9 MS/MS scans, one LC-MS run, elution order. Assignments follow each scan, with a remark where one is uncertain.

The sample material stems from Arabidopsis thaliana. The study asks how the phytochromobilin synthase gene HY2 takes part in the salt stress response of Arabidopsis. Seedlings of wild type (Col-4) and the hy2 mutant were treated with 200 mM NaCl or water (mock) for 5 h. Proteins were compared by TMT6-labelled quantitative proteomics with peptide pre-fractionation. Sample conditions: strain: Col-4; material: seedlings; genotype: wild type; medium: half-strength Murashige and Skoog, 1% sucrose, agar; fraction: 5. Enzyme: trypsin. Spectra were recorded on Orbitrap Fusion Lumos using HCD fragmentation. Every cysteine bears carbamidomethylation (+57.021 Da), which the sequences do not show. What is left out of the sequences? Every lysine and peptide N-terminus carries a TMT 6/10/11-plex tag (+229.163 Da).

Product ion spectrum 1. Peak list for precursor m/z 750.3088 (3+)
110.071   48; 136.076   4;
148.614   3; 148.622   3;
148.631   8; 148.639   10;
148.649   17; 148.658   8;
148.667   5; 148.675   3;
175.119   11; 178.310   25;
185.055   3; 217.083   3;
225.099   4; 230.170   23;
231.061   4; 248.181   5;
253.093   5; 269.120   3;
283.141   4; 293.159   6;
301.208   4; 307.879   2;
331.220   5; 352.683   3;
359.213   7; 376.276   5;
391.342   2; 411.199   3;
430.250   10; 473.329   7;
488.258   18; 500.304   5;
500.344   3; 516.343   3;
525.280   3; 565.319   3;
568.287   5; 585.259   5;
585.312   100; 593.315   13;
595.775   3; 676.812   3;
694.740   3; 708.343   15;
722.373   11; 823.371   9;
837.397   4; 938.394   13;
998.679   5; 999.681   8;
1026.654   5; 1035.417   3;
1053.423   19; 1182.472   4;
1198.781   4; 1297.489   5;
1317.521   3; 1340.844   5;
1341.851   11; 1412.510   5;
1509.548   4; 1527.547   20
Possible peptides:
- EAYDDDDEDDDHPGGAQR - 0.99
Modified residues: only the fixed ones
Measured neutral mass: 2247.905 Da
Matched peaks: 175.119 (y1); 488.258 (y5); 585.312 (y6); 293.159 (y6++); 722.373 (y7); 837.397 (y8); 359.213 (b1); 430.250 (b2); 593.315 (b3); 708.343 (b4); 823.371 (b5); 938.394 (b6); 1053.423 (b7); 1182.472 (b8); 1297.489 (b9); 1412.510 (b10); 1527.547 (b11); 568.287 (y6-NH3); 1035.417 (b7-H2O); 1509.548 (b11-H2O); 331.220 (a1); 565.319 (a3); 225.099 (internal DH-CO); 231.061 (internal DD); 253.093 (internal DH); 283.141 (internal PGGA); 411.199 (internal PGGAQ); 110.071 (imm(H)); 136.076 (imm(Y)); 230.170 (cleaved tag)

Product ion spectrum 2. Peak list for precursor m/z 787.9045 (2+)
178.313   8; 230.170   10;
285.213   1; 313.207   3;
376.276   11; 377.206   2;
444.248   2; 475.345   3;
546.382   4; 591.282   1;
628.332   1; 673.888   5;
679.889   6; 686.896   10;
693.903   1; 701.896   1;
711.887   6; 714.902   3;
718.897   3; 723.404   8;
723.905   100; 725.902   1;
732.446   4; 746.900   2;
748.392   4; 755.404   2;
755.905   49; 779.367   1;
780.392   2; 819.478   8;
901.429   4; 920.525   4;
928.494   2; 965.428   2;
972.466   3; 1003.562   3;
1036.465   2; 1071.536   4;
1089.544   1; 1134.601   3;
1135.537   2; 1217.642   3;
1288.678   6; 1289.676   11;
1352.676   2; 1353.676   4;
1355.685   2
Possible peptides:
- M(+15.99)MM(+15.99)TSGEAVK - 0.45
- M(+15.99)M(+15.99)MTSGEAVK - 0.40
Measured neutral mass: 1573.794 Da
Matched peaks for the leading candidate: 376.276 (y1); 475.345 (y2); 546.382 (y3); 732.446 (y5); 819.478 (y6); 920.525 (y7); 377.206 (b1); 1003.562 (y8-CH4SO); 1134.601 (y9-CH4SO); 444.248 (b2-CH4SO); 591.282 (b3-CH4SO); 779.367 (b5-CH4SO); 965.428 (b7-CH4SO); 1036.465 (b8-CH4SO); 1135.537 (b9-CH4SO); 755.905 (precursor-CH4SO++); 230.170 (cleaved tag)

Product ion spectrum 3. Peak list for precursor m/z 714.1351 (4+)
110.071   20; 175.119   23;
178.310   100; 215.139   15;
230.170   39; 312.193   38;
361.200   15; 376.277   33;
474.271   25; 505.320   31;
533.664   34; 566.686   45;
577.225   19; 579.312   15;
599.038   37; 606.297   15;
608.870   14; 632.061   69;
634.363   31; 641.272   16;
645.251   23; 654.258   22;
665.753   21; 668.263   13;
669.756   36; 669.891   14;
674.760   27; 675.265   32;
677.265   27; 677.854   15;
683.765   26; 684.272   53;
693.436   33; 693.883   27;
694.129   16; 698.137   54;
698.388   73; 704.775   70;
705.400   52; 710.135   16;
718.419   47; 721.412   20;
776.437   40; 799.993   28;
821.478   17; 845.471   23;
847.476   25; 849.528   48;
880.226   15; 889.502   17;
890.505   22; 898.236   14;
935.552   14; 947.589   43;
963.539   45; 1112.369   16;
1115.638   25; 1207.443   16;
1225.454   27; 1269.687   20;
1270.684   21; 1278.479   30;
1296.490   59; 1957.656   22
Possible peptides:
- FTAATLEHGM(+15.99)NPPISPKPEWR - 0.90
Modified residues: oxidation on M10
Measured neutral mass: 2852.511 Da
Matched peaks: 175.119 (y1); 361.200 (y2); 669.891 (y9++); 718.419 (y10++); 721.412 (b5); 963.539 (b7); 579.312 (b9++); 698.137 (precursor-CH4SO++++); 110.071 (imm(H)); 230.170 (cleaved tag); 698.388 (precursor-CH4SO++++ M+1)
Probably mixed in: KEEAKPVEVPVLAAAEEK [z=4] - 376.277 (y1); 505.320 (y2); 634.363 (y3); 705.400 (y4); 776.437 (y5); 847.476 (y6)

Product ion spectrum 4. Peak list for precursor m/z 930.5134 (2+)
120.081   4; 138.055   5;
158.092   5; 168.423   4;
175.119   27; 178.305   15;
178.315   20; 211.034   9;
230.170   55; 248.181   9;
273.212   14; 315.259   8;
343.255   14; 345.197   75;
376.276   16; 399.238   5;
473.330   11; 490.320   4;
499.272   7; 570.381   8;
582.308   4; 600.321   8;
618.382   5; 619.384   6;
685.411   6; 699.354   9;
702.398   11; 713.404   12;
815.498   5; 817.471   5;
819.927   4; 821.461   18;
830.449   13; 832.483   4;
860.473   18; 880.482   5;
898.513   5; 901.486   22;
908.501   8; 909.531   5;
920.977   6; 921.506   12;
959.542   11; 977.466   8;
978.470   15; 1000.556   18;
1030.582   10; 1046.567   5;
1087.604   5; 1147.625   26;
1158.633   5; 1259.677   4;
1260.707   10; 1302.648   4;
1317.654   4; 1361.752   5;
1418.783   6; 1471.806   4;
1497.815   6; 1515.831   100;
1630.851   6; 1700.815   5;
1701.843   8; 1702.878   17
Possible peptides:
- DPGTIFVAGATGQAGIR - 0.99
Modified residues: only the fixed ones
Measured neutral mass: 1859.012 Da
Matched peaks: 175.119 (y1); 830.449 (y9); 901.486 (y10); 1000.556 (y11); 1147.625 (y12); 1260.707 (y13); 1361.752 (y14); 1418.783 (y15); 345.197 (b1); 499.272 (b3); 600.321 (b4); 713.404 (b5); 860.473 (b6); 959.542 (b7); 1030.582 (b8); 1087.604 (b9); 1158.633 (b10); 1259.677 (b11); 158.092 (y1-NH3); 399.238 (y4-NH3); 582.308 (b4-H2O); 685.411 (a5); 832.483 (a6); 921.506 (precursor-H2O++); 120.081 (imm(F)); 230.170 (cleaved tag)

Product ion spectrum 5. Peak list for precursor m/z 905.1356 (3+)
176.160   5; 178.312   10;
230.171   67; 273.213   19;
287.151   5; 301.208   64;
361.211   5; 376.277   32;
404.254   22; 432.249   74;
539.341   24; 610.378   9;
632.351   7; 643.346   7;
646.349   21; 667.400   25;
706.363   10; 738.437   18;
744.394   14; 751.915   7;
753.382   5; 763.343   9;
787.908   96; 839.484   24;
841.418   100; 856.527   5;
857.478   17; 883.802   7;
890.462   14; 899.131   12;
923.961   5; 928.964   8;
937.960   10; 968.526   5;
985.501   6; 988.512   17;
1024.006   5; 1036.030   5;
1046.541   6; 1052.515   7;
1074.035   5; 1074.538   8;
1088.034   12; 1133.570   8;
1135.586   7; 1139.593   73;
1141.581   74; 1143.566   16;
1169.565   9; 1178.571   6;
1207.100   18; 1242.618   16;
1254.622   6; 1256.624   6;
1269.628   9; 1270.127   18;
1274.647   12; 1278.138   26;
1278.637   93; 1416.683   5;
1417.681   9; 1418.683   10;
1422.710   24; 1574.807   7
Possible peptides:
- AMPNTLMFRPADGNETAGAYK - 0.99
Modified residues: only the fixed ones
Measured neutral mass: 2712.385 Da
Matched peaks: 376.277 (y1); 539.341 (y2); 610.378 (y3); 667.400 (y4); 738.437 (y5); 839.484 (y6); 968.526 (y7); 1139.593 (y9); 1254.622 (y10); 1422.710 (y12); 928.964 (y15++); 985.501 (y16++); 1036.030 (y17++); 1141.581 (y19++); 1207.100 (y20++); 301.208 (b1); 432.249 (b2); 643.346 (b4); 744.394 (b5); 857.478 (b6); 988.512 (b7); 1135.586 (b8); 646.349 (b9++); 1574.807 (b12); 787.908 (b12++); 937.960 (b15++); 1024.006 (b17++); 1052.515 (b18++); 1088.034 (b19++); 1169.565 (b20++); 361.211 (y5-NH3++); 273.213 (a1); 404.254 (a2); 899.131 (precursor-H2O+++); 230.171 (cleaved tag)

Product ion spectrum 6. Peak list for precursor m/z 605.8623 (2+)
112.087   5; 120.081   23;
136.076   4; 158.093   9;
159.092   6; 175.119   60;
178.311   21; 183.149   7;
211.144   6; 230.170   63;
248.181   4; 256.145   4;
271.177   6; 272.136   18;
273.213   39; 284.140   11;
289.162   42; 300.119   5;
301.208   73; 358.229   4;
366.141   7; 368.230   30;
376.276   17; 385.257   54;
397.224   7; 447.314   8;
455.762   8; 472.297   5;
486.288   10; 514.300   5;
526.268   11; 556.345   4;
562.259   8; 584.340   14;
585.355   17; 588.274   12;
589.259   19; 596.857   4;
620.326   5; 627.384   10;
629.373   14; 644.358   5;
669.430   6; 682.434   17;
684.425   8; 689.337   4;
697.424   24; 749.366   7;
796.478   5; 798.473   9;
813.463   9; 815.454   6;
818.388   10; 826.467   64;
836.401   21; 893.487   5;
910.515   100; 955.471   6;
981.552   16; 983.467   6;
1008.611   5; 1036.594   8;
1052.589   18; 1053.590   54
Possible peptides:
- APWLEPLR - 0.99
Modified residues: only the fixed ones
Measured neutral mass: 1209.710 Da
Matched peaks: 175.119 (y1); 385.257 (y3); 514.300 (y4); 627.384 (y5); 813.463 (y6); 910.515 (y7); 455.762 (y7++); 301.208 (b1); 584.340 (b3); 697.424 (b4); 826.467 (b5); 158.093 (y1-NH3); 271.177 (y2-NH3); 368.230 (y3-NH3); 893.487 (y7-NH3); 273.213 (a1); 556.345 (a3); 669.430 (a4); 798.473 (a5); 596.857 (precursor-H2O++); 183.149 (internal PL-CO); 211.144 (internal PL); 256.145 (internal PW-CO); 284.140 (internal PW); 397.224 (internal PWL); 526.268 (internal PWLE); 112.087 (imm(R-NH3)); 159.092 (imm(W)); 230.170 (cleaved tag)
Probably mixed in: ANAVVTNTWGAVNLR [z=3] - 486.288 (b3); 585.355 (b4); 629.373 (y6); 684.425 (b5); 815.454 (y7)

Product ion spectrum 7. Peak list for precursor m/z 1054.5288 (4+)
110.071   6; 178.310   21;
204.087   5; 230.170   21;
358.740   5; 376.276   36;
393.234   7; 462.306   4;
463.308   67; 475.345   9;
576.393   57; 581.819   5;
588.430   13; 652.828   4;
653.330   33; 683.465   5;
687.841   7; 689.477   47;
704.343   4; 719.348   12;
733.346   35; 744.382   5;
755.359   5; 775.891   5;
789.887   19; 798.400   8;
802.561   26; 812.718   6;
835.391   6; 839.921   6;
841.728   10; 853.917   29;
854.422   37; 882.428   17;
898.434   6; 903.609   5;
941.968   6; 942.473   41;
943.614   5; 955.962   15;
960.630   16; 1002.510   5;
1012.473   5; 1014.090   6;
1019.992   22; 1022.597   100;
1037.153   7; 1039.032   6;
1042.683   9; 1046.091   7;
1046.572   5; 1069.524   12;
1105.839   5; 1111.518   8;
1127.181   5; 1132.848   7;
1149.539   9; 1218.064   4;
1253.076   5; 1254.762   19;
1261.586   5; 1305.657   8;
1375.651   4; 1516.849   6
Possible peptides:
- KEAENCDCLQGFQVCHSLGGGTGSGM(+15.99)GTLLISK - 0.99
Modified residues: oxidation on M26
Measured neutral mass: 4214.086 Da
Matched peaks: 376.276 (y1); 463.308 (y2); 576.393 (y3); 689.477 (y4); 802.561 (y5); 903.609 (y6); 960.630 (y7); 358.740 (b2++); 1305.657 (b7); 653.330 (b7++); 733.346 (b8++); 789.887 (b9++); 853.917 (b10++); 882.428 (b11++); 955.962 (b12++); 1019.992 (b13++); 1069.524 (b14++); 1149.539 (b15++); 1218.064 (b16++); 1261.586 (b17++); 1516.849 (y15-CH4SO); 1253.076 (b17-NH3++); 110.071 (imm(H)); 230.170 (cleaved tag); 854.422 (b10++ M+1)
Probably mixed in: YTGGM(+15.99)VPDVNQIIVK [z=2] - 475.345 (y2); 588.430 (y3); 755.359 (b5); 943.614 (y6); 1042.683 (y7); 1254.762 (y9)

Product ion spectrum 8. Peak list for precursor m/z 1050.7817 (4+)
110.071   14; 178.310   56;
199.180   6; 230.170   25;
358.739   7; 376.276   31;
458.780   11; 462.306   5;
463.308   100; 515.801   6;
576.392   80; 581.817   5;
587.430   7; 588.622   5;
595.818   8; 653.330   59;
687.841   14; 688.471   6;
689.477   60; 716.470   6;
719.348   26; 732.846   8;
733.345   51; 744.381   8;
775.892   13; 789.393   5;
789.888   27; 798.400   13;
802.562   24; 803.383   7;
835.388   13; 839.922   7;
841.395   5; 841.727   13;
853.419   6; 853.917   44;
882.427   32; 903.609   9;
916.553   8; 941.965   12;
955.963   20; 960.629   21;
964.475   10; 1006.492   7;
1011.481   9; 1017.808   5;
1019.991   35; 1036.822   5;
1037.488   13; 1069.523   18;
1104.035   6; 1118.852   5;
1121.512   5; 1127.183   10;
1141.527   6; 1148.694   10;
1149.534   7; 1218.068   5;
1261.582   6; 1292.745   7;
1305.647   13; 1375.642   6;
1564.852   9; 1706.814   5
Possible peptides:
- KEAENCDCLQGFQVCHSLGGGTGSGMGTLLISK as its M+1 isotope - 0.90
Modified residues: only the fixed ones
Measured neutral mass: 4199.098 Da (M+1 peak)
Matched peaks: 376.276 (y1); 463.308 (y2); 576.392 (y3); 689.477 (y4); 802.562 (y5); 903.609 (y6); 960.629 (y7); 1148.694 (y9); 1292.745 (y11); 1564.852 (y15); 587.430 (b1); 716.470 (b2); 358.739 (b2++); 916.553 (b4); 458.780 (b4++); 515.801 (b5++); 595.818 (b6++); 1305.647 (b7); 653.330 (b7++); 733.345 (b8++); 789.888 (b9++); 1706.814 (b10); 853.917 (b10++); 882.427 (b11++); 955.963 (b12++); 1019.991 (b13++); 1069.523 (b14++); 1149.534 (b15++); 1218.068 (b16++); 1261.582 (b17++); 841.395 (b17+++); 1017.808 (b24+++); 1036.822 (b25+++); 1011.481 (b13-NH3++); 688.471 (a2); 110.071 (imm(H)); 230.170 (cleaved tag); 841.727 (b17+++ M+1)

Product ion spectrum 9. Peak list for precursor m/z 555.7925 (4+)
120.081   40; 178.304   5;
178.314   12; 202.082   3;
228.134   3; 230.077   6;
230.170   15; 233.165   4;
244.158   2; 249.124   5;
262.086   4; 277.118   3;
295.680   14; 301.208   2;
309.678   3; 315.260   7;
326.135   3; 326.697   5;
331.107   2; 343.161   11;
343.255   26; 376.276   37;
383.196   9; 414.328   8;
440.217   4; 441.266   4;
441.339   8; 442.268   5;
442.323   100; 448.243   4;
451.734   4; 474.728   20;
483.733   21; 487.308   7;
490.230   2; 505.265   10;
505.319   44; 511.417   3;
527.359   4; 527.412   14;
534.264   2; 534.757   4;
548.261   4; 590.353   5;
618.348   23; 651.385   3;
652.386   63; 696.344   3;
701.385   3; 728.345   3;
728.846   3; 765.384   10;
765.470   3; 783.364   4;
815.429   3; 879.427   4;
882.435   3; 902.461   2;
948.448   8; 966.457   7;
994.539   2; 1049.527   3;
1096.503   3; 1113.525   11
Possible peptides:
- AM(+15.99)GIM(+15.99)NSFINDIFEK - 0.99
Modified residues: oxidation on M2 and oxidation on M5
Measured neutral mass: 2219.141 Da
Matched peaks: 376.276 (y1); 505.319 (y2); 652.386 (y3); 326.697 (y3++); 765.470 (y4); 994.539 (y6); 301.208 (b1); 448.243 (b2); 505.265 (b3); 618.348 (b4); 765.384 (b5); 879.427 (b6); 966.457 (b7); 1113.525 (b8); 487.308 (y2-H2O); 244.158 (y2-H2O++); 441.266 (b3-CH4SO); 701.385 (b5-CH4SO); 815.429 (b6-CH4SO); 902.461 (b7-CH4SO); 948.448 (b7-H2O); 1049.527 (b8-CH4SO); 1096.503 (b8-NH3); 590.353 (a4); 202.082 (internal NS); 228.134 (internal IN); 230.077 (internal ND); 249.124 (internal FE-CO); 262.086 (internal M(+15.99)N); 277.118 (internal FE); 343.161 (internal IND); 490.230 (internal FIND); 120.081 (imm(F)); 230.170 (cleaved tag)